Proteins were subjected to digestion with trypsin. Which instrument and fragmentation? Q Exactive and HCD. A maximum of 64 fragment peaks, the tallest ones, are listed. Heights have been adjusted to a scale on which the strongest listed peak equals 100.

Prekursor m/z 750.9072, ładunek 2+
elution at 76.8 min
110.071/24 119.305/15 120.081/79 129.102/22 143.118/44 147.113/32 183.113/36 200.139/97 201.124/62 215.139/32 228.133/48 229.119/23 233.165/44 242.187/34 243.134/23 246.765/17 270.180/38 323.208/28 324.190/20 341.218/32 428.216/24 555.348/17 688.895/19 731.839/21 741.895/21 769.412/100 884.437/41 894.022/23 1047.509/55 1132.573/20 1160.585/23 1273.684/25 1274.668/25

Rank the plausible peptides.
* QVLLYDPQVNSPK (99%)

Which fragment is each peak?
129.102: y1-H2O
147.113: y1
200.139: a2
228.133: b2
323.208: b3-H2O
324.190: b3-NH3
341.218: b3
428.216: y4-NH3
741.895: precursor-H2O^2+
769.412: y7
884.437: y8
1047.509: y9
1160.585: y10
1273.684: y11

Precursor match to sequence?
Compared with the calculated m/z (750.9065), the error amounts to +1.0 ppm.

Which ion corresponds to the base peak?
m/z 769.412 is assigned as y7, that is, the last 7 residues (PQVNSPK), charge 1+.

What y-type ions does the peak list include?
y1, y7, y8, y9, y10 and y11.

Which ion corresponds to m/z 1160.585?
m/z 1160.585 is due to y10, that is, the last 10 residues (LYDPQVNSPK), charge 1+.